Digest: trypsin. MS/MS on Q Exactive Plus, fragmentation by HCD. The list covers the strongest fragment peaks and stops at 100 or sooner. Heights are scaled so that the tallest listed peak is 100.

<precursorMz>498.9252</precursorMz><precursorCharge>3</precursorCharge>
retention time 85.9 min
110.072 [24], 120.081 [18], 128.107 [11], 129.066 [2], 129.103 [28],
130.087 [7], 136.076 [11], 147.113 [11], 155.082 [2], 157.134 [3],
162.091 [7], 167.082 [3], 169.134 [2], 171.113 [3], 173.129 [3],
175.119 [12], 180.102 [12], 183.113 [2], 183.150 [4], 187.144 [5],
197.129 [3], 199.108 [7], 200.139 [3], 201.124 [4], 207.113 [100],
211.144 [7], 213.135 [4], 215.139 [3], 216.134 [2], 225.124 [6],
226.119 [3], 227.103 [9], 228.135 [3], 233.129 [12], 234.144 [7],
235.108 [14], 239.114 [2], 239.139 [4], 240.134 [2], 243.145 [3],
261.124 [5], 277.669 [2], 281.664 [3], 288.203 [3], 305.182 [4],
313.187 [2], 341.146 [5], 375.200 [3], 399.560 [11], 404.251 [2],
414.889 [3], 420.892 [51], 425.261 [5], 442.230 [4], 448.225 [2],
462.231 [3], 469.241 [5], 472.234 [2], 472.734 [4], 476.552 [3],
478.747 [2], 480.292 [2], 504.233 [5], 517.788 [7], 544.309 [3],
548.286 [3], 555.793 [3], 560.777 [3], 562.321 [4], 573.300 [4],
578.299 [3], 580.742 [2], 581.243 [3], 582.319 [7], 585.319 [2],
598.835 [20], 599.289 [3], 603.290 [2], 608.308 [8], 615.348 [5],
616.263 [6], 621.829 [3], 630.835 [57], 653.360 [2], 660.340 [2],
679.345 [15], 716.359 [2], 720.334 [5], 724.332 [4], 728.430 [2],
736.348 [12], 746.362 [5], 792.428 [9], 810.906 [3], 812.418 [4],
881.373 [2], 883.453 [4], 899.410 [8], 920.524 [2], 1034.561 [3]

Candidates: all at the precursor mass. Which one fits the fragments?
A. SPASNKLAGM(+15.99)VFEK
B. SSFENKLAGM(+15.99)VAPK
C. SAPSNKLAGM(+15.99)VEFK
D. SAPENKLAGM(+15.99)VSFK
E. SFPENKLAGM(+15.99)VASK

The answer is E, SFPENKLAGM(+15.99)VASK. Matches among the b and y ions: 1 for A, 1 for B, 1 for C, 2 for D and 12 for E.

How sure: 0.99
Fragment matches:
120.081  imm. F
129.103  y1-H2O
130.087  y1-NH3
147.113  y1
207.113  a2
216.134  y2-H2O
234.144  y2
235.108  b2
305.182  y3
341.146  internal-PEN
404.251  y4
420.892  y12 3+
469.241  internal-PENK
517.788  y10 2+
544.309  y6-CH4SO
573.300  y11-H2O 2+
598.835  y12-CH4SO 2+
608.308  y6
615.348  y7-CH4SO
621.829  y12-H2O 2+
630.835  y12 2+
653.360  internal-PENKLA
679.345  y7
728.430  y8-CH4SO
792.428  y8
920.524  y9
1034.561  y10